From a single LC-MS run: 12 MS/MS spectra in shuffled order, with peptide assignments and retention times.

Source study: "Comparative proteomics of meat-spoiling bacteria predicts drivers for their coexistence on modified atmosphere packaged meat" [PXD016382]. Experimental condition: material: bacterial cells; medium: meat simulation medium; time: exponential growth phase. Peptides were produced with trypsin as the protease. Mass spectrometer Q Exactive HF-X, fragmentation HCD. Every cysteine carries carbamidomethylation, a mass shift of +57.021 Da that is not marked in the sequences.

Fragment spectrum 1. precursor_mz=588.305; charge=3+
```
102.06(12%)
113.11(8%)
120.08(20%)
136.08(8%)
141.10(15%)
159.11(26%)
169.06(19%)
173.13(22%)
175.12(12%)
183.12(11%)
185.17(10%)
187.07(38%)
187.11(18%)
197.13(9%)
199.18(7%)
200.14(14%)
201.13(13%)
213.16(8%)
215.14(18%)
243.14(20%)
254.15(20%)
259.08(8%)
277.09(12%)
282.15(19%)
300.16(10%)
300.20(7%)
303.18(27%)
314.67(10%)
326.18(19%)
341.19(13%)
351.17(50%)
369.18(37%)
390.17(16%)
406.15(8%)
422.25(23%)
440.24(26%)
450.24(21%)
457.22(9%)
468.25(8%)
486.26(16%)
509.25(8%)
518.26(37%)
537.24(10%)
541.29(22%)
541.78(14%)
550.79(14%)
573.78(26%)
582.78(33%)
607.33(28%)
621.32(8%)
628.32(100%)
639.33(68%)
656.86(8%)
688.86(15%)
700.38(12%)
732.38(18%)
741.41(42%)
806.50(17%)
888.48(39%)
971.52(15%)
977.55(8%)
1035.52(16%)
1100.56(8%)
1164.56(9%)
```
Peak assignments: a1 102.06; F immonium 120.08; int SV-CO 159.11; b2-H2O 169.06; int LS-CO 173.13; y1 175.12; int LS-H2O 183.12; int VL-CO 185.17; b2 187.07; int SV 187.11; int LS 201.13; int VL 213.16; int LE-CO 215.14; int LE 243.14; int EM(+15.99)-H2O 259.08; int EM(+15.99) 277.09; b3-H2O 282.15; b3 300.16; int LSV 300.20; y3 303.18; y6++ 314.67; b4-H2O 369.18; int LEM(+15.99) 390.17; y4 440.24; b5-H2O 468.25; b5 486.26; y9++ 518.26; int LEM(+15.99)F 537.24; y5 541.29; y10-CH4SO++ 550.79; y10-H2O++ 573.78; y10++ 582.78; y11-CH4SO++ 607.33; y6 628.32; y11++ 639.33; y12-CH4SO++ 656.86; y12++ 688.86; y13-CH4SO++ 700.38; y13++ 732.38; y7 741.41; y8 888.48; y9-CH4SO 971.52; y9 1035.52; y10-CH4SO 1100.56; y10 1164.56
Putative IDs:
- EGLSVLEM(+15.99)FISTHGAR (prob. 99%)
RT (min): 58.4

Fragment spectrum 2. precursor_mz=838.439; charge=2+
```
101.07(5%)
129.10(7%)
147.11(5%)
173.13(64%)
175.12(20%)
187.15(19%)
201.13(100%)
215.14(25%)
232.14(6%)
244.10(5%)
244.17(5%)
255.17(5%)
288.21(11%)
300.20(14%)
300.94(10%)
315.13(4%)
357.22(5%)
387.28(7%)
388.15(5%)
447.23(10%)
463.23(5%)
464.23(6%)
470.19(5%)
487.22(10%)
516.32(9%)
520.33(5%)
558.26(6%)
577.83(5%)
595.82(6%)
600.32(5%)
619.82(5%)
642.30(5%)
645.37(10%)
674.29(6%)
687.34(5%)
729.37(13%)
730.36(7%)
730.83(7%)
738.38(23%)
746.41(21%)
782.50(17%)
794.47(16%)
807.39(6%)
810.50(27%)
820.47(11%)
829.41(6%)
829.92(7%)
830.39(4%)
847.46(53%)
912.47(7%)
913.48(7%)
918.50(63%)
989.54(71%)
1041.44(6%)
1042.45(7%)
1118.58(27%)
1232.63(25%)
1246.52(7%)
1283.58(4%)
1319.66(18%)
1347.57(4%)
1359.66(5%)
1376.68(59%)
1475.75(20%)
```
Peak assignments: a2 173.13; y1 175.12; b2 201.13; int NE 244.10; y2 288.21; b3 300.20; int NEA 315.13; b4 357.22; y3 387.28; int GSNE 388.15; y4 516.32; y5 645.37; b7 687.34; y14++ 738.38; y6 746.41; b9 829.41; y7 847.46; y8 918.50; y9 989.54; y10 1118.58; y11 1232.63; y12 1319.66; y13-NH3 1359.66; y13 1376.68; y14 1475.75
Putative IDs:
- TVVGSNEAATTEEVIR (prob. 99%)
RT (min): 40.8

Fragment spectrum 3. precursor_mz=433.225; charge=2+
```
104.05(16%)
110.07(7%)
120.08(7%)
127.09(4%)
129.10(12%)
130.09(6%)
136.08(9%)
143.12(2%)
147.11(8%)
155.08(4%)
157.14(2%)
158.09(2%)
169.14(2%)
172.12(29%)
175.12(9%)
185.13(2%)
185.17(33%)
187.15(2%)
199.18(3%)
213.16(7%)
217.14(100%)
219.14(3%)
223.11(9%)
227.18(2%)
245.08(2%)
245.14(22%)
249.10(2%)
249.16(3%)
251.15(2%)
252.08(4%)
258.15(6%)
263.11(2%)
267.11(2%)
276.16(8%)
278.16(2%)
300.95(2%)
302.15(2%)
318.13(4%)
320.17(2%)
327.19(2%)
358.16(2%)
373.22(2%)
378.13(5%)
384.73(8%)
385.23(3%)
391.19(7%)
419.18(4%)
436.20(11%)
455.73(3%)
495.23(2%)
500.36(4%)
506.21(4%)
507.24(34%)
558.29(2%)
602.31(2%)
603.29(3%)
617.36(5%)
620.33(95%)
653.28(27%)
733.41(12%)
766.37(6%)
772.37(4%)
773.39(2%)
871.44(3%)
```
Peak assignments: F immonium 120.08; y1-H2O 129.10; y1-NH3 130.09; y1 147.11; a2 185.17; b2 213.16; y2-H2O 258.15; y2 276.16; int FDD 378.13; y3 391.19; y4 506.21; y5 653.28; y6 766.37
Putative IDs:
- VIFDDEK (prob. 99%)
Apparently also in the isolation window: MILATCR (2+), giving y1 175.12; b2 245.14; y3 436.20; y4 507.24; y5 620.33; y6 733.41
RT (min): 36.0

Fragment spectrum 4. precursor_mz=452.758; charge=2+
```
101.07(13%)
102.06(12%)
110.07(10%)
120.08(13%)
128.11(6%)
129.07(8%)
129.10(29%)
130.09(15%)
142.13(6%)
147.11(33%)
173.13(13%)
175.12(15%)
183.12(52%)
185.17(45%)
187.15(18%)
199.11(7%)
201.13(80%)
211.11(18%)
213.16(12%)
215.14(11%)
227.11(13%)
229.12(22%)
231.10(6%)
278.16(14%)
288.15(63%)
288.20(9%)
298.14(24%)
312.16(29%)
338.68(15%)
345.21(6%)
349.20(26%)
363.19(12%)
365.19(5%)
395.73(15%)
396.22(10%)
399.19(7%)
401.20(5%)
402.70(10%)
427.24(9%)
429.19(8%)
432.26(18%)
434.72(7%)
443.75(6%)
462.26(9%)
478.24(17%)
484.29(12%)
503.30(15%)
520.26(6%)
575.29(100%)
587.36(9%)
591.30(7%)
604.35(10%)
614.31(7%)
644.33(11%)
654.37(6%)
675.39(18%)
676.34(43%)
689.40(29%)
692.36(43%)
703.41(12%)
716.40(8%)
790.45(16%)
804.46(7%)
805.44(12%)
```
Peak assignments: E immonium 102.06; y1-H2O 129.10; y1-NH3 130.09; y1 147.11; a2 185.17; b2 213.16; y3 363.19; precursor-H2O++ 443.75; y4 462.26; y5 591.30; y6 692.36; y7 805.44
Putative IDs:
- VLTEVSEK (prob. 99%)
RT (min): 29.7

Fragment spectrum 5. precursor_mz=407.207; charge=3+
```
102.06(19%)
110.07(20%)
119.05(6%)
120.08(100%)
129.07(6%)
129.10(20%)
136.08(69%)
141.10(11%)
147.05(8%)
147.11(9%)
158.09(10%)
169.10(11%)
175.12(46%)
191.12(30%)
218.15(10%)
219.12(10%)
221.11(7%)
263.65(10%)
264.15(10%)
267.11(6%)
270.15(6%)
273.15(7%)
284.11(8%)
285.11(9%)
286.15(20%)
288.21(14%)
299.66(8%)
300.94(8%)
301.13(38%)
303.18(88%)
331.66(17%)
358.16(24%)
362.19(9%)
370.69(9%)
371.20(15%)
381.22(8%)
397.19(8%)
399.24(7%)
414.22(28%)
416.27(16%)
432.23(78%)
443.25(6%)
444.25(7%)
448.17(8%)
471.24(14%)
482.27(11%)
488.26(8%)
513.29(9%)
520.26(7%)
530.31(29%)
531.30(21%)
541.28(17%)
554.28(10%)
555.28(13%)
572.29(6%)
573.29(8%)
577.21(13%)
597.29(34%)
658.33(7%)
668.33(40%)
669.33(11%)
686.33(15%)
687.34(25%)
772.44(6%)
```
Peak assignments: E immonium 102.06; H immonium 110.07; Y immonium 136.08; y1-NH3 158.09; y1 175.12; y2 288.21; y3-NH3 399.24; y3 416.27; b3 448.17; y4-NH3 513.29; y8-NH3++ 520.26; y4 530.31; b4 577.21; y6 772.44
Putative IDs:
- YM(+15.99)HEINQLR (prob. 95%)
Apparently also in the isolation window: YHGLTNVEQR (3+), giving b2 301.13; y2 303.18; b3 358.16; y3 432.23; b4 471.24; b6 686.33
RT (min): 29.4

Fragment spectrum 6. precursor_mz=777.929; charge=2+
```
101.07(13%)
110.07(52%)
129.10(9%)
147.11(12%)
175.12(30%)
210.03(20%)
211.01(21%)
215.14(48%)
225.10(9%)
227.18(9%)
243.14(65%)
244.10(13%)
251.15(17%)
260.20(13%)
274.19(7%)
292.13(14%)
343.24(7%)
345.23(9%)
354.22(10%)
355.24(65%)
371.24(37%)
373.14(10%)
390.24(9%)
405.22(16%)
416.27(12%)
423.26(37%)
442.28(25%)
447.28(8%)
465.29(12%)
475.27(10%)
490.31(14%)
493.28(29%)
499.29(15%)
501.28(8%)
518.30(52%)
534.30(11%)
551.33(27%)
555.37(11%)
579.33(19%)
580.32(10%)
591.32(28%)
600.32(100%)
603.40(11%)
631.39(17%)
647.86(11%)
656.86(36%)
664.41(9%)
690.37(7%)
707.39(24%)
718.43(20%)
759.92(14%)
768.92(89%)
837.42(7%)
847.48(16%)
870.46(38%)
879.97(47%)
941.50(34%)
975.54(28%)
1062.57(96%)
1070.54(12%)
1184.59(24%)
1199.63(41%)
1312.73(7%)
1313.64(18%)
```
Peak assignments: Q immonium 101.07; H immonium 110.07; y1 175.12; a2 215.14; int HS 225.10; int II 227.18; b2 243.14; int IH 251.15; y2 274.19; y3-NH3 354.22; y3 371.24; y4 442.28; a4 465.29; b4-H2O 475.27; b4 493.28; y5 555.37; b5 580.32; y10-H2O++ 591.32; y10++ 600.32; y11-H2O++ 647.86; y11++ 656.86; b6-H2O 690.37; y6 718.43; precursor-H2O++ 768.92; b7 837.42; y7 847.48; y8 975.54; y9 1062.57; y10 1199.63; y11 1312.73
Putative IDs:
- EIIHSQEYLAPVR (prob. 99%)
Apparently also in the isolation window: LEENEAYQYAAVR (2+), giving y3 345.23; y4 416.27; y5 579.33; y6 707.39; y7 870.46; y8 941.50; y9 1070.54; y10 1184.59
RT (min): 41.0

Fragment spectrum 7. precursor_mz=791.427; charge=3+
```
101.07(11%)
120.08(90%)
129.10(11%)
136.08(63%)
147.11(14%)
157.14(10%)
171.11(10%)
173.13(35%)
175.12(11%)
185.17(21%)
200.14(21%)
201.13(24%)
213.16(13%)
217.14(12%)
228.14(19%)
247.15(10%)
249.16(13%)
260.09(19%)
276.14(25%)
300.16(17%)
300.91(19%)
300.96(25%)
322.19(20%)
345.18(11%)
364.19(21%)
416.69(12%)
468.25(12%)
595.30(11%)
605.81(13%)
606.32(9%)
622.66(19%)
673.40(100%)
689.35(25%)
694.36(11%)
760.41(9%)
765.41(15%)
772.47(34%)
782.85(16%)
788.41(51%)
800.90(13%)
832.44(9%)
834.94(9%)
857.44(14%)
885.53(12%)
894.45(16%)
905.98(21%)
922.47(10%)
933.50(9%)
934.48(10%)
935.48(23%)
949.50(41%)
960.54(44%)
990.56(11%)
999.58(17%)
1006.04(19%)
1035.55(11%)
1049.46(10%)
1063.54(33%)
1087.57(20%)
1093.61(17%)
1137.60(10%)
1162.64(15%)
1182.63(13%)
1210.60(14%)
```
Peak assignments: Q immonium 101.07; F immonium 120.08; y1-H2O 129.10; b2++ 136.08; y1 147.11; int LV-CO 185.17; int NL-CO 200.14; int LV 213.16; int NL 228.14; int FV 247.15; int FQ 276.14; b6++ 345.18; b8++ 468.25; b10++ 605.81; y6 673.40; b6 689.35; a7 760.41; y7 772.47; b7 788.41; b13++ 800.90; y8 885.53; b8 935.48; y9 999.58; a9 1035.55; b9 1063.54; y10 1162.64; b10 1210.60
Putative IDs:
- RNDVGFVFQFYNLVPNLTTK (prob. 99%)
RT (min): 65.2

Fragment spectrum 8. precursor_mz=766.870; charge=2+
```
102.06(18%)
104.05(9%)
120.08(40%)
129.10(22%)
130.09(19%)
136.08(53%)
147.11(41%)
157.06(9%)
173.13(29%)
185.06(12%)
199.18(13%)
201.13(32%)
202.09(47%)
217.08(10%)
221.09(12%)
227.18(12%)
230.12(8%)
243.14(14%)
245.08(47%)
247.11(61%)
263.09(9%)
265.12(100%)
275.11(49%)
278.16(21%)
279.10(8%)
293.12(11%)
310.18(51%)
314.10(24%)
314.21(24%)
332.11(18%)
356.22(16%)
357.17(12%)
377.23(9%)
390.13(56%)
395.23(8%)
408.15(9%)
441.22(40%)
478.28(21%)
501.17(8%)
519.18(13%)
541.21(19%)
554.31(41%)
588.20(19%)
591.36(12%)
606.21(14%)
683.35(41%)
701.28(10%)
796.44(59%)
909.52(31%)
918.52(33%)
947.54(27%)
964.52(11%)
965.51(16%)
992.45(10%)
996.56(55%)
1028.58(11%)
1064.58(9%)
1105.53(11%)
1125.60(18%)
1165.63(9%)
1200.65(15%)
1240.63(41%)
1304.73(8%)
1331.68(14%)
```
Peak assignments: a1 102.06; M immonium 104.05; y1-H2O 129.10; y1-NH3 130.09; Y immonium 136.08; y1 147.11; int SL-CO 173.13; int LL-CO 199.18; int SL 201.13; int ES 217.08; int LL 227.18; int LE 243.14; int DE 245.08; a2 265.12; b2-H2O 275.11; int YD 279.10; b2 293.12; y2 310.18; int DES-H2O 314.10; int SLL 314.21; int DES 332.11; int LLE 356.22; b3-H2O 390.13; b3 408.15; y3 441.22; b4-H2O 519.18; y4 554.31; b5-H2O 606.21; y5 683.35; y6 796.44; y7 909.52; y8 996.56; y9 1125.60; y10 1240.63
Putative IDs:
- EYDESLLELMYK (prob. 99%)
RT (min): 59.4

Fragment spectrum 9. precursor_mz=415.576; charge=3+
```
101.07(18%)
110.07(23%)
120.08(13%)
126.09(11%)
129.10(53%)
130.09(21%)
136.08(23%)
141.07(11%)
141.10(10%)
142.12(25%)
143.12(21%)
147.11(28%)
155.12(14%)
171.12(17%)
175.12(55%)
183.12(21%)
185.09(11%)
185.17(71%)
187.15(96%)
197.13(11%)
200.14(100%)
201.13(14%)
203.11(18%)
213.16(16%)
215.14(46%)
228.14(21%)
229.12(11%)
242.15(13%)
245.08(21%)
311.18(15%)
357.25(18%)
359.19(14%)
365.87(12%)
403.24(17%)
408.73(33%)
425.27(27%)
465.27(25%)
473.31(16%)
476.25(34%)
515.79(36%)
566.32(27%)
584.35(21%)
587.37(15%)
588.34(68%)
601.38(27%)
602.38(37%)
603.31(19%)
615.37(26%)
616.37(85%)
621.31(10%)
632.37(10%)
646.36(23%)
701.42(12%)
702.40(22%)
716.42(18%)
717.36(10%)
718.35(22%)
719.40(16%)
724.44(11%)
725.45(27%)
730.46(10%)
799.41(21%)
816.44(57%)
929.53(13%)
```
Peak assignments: y1 175.12; a2 187.15; b2-H2O 197.13; b2 215.14; y3 403.24; y7++ 408.73; y8++ 465.27; y9++ 515.79; y10++ 566.32; y6 702.40; y7-NH3 799.41; y7 816.44; y8 929.53
Putative IDs:
- ITTINNGKLDR (prob. 99%)
RT (min): 29.8

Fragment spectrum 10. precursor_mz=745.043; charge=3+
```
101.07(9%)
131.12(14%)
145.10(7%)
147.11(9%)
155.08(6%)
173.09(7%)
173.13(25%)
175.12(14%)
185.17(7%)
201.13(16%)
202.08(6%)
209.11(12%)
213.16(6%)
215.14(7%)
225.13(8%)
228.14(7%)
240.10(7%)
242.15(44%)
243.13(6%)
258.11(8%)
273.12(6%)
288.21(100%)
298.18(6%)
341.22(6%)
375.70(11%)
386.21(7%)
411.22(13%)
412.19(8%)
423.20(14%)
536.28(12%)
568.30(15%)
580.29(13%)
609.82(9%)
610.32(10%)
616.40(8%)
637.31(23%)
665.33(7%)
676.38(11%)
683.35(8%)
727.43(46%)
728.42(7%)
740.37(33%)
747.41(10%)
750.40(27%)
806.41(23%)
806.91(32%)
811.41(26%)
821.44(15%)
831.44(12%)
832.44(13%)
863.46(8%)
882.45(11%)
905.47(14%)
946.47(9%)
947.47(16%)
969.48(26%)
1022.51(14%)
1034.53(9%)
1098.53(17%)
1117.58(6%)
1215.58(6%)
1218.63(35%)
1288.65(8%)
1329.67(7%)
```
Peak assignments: y1 147.11; b2 209.11; int GIA 242.15; int ASN 273.12; int VGIA 341.22; b8++ 375.70; int IASN 386.21; b9++ 411.22; y3 423.20; y4 536.28; b12++ 568.30; b6 580.29; b7 637.31; y5-H2O 665.33; y6-CH4SO 676.38; y5 683.35; y6 740.37; y7-CH4SO 747.41; b8 750.40; y7 811.41; b9 821.44; y8 882.45; y9 969.48; b11 1022.51; y10-CH4SO 1034.53; y10 1098.53
Putative IDs:
- AHASNVGIASNLESAAGFLM(+15.99)EK (prob. 99%)
RT (min): 54.3

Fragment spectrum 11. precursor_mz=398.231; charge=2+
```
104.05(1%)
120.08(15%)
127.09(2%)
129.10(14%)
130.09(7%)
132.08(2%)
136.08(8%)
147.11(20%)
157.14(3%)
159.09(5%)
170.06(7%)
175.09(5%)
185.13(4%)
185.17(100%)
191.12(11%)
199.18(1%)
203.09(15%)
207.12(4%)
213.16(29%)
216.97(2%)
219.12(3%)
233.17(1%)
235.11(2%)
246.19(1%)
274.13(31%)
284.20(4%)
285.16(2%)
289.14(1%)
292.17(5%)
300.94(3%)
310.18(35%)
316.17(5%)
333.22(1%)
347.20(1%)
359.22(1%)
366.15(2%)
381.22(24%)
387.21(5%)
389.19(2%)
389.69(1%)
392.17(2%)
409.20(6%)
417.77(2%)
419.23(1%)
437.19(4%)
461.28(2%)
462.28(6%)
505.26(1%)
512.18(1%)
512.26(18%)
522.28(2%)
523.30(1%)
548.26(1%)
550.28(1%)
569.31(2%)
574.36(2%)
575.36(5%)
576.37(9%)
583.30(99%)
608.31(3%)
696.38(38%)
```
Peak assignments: M immonium 104.05; y1-H2O 129.10; y1-NH3 130.09; Y immonium 136.08; y1 147.11; int LA-CO 157.14; int AM-CO 175.09; int LA 185.13; a2 185.17; int AM 203.09; int AY-CO 207.12; b2 213.16; int AY 235.11; int AMA 274.13; b3 284.20; y2-H2O 292.17; y2 310.18; int LAM 316.17; int MAY 366.15; y3 381.22; int LAMA 387.21; int AMAY 437.19; y4 512.26; y5 583.30; y6 696.38
Putative IDs:
- VLAMAYK (prob. 99%)
RT (min): 37.1

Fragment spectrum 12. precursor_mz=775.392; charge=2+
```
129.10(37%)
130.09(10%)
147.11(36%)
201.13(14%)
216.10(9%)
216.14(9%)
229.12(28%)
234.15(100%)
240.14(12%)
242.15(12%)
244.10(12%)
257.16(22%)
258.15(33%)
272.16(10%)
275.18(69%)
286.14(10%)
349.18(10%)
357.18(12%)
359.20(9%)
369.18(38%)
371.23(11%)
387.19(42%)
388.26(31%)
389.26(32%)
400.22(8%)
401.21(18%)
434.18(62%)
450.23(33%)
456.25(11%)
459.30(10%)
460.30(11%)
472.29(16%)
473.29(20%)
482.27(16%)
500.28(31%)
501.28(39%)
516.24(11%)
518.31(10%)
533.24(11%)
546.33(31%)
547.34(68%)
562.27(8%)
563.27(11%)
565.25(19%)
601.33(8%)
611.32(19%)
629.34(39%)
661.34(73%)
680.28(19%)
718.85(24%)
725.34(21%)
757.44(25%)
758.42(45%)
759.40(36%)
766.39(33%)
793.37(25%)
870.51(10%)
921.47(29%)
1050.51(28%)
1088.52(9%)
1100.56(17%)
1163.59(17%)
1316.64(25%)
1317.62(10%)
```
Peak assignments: y1-H2O 129.10; y1-NH3 130.09; y1 147.11; a2 201.13; y2-H2O 216.14; b2 229.12; y2 234.15; a3 258.15; int GTL 272.16; b3 286.14; y3 349.18; a4 359.20; b4-H2O 369.18; int LEK 371.23; b4 387.19; y4 450.23; a5 472.29; b5-H2O 482.27; b5 500.28; y5 565.25; y12++ 661.34; y6 680.28; y13++ 718.85; precursor-H2O++ 766.39; y7 793.37; b8 870.51; y8 921.47; y9 1050.51; b10 1100.56; y10 1163.59; b12 1316.64
Putative IDs:
- LDGTLEKLDDTDSK (prob. 99%)
RT (min): 37.7